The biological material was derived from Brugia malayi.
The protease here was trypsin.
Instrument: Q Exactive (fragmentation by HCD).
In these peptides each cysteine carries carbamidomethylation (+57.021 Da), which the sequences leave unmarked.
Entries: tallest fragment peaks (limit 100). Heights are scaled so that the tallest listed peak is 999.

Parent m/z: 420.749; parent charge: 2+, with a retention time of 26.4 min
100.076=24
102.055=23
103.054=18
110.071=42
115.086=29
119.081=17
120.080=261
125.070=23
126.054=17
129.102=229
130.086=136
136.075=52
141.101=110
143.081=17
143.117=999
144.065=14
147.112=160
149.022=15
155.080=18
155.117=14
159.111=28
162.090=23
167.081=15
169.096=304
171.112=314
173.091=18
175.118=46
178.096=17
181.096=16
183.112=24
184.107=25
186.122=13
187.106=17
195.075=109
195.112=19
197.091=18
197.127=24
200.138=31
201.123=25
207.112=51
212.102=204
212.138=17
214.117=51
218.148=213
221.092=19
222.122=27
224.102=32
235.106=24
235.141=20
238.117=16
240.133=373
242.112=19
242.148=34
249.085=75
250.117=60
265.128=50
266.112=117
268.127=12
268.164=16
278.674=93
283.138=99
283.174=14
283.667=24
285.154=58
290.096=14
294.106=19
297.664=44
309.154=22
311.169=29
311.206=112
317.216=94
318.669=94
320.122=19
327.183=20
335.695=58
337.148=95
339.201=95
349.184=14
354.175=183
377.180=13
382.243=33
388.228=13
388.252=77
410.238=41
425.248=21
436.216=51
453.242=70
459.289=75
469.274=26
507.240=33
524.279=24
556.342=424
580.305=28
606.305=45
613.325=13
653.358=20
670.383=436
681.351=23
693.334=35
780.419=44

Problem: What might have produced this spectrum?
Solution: AVNPAAVAK
Posterior probability: 0.99
Other contenders: none

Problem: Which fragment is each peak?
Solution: internal AA-CO (115.09) | y(1)-H2O (129.10) | y(1)-NH3 (130.09) | internal PA-CO (141.10) | internal AA (143.08) | a(2) (143.12) | y(1) (147.11) | internal PA (169.10) | b(2) (171.11) | internal NP-CO (184.11) | internal VN-CO (186.12) | y(2)-H2O (200.14) | y(2)-NH3 (201.12) | internal NP (212.10) | internal VN (214.12) | y(2) (218.15) | internal PAA (240.13) | internal AAV (242.15) | b(3)-NH3 (268.13) | y(6)++ (278.67) | internal NPA (283.14) | b(3) (285.15) | internal VNP (311.17) | y(3) (317.22) | y(7)-NH3++ (327.18) | y(7)++ (335.70) | internal PAAV (339.20) | internal NPAA (354.18) | y(4) (388.25) | internal PAAVA (410.24) | a(5) (425.25) | b(5)-NH3 (436.22) | b(5) (453.24) | y(5) (459.29) | b(6) (524.28) | y(6) (556.34) | y(7)-NH3 (653.36) | y(7) (670.38)

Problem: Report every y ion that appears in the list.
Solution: y1, y2, y3, y4, y5, y6 and y7.